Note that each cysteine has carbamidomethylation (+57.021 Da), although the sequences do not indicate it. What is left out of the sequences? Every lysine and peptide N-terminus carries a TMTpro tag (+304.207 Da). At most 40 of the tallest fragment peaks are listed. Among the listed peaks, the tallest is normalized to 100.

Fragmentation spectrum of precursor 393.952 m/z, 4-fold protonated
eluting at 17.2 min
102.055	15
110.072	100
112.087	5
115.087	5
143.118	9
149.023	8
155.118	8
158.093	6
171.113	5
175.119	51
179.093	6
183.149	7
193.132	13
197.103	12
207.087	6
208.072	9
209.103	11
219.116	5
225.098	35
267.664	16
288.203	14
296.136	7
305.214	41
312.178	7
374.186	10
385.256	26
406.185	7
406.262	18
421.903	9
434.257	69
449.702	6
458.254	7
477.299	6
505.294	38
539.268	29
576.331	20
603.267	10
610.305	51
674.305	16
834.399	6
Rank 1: EAAVSHAGSM[Oxidation]HR
Match confidence: 0.99
Chemical formula: C58[13C]7H106N20[15N]2O21S | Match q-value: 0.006 | Precursor neutral mass: 1571.779 Da | Residues the ladder does not order: G8-M10
What each peak is:
  175.119 y1
  312.178 y2
  603.267 y5
  674.305 y6
  406.185 y7(2+)
  449.702 y8(2+)
  434.257 b1
  505.294 b2
  576.331 b3
  158.093 y1-17
  539.268 y5-64
  610.305 y6-64
  374.186 y7-64(2+)
  834.399 y8-64
  406.262 a1
  477.299 a2
  143.118 int AV-28
  171.113 int AV
  197.103 int SH-28
  207.087 int SH-18
  209.103 int HA
  225.098 int SH
  296.136 int SHA
  102.055 Imm-E
  110.072 Imm-H
  112.087 Imm-R-17
  305.214 whole tag

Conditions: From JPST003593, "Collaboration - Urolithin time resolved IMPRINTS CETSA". Organism: Homo sapiens. Time-resolved IMPRINTS-CETSA was used to profile changes in protein thermal stability and abundance in HEK293 cells treated with urolithin. Cells from three biological replicates treated with DMSO or urolithin for 30 min, 2 h, 6 h and 12 h were heated and multiplexed with TMT16 labels, and each multiplex was fractionated before LC-MS. Recorded for this sample: strain: HEK293; material: cells; fraction: 2. Proteins were digested with trypsin. The instrument in this experiment was Q Exactive; ions were fragmented by HCD.